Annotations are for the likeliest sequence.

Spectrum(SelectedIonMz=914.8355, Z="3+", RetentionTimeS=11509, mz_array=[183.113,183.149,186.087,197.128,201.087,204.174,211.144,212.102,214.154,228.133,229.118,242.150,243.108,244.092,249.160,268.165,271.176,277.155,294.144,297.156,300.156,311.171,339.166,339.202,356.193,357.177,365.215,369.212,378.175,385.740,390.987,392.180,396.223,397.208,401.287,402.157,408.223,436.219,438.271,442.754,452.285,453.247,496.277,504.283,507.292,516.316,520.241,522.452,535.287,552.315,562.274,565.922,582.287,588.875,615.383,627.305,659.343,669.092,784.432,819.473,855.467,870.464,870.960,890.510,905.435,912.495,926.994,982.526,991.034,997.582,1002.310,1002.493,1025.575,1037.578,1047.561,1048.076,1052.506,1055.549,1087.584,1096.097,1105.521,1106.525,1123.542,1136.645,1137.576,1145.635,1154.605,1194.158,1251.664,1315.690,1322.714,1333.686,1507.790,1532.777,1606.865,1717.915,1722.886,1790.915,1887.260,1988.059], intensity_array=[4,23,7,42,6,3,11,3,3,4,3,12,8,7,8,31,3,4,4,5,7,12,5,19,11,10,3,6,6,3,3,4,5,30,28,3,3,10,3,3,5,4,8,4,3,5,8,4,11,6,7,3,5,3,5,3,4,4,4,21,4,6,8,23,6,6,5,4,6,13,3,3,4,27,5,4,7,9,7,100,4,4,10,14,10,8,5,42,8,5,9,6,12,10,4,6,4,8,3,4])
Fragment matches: -
Interpretation: not identified
Measured neutral mass: 2741.485 Da

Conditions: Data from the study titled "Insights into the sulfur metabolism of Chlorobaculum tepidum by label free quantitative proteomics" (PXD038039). The biological source of the sample is Chlorobaculum tepidum TLS. Experimental condition: material: whole cell lysate; time: 40 hours post incubation. Protease: trypsin. Fragmentation method: HCD.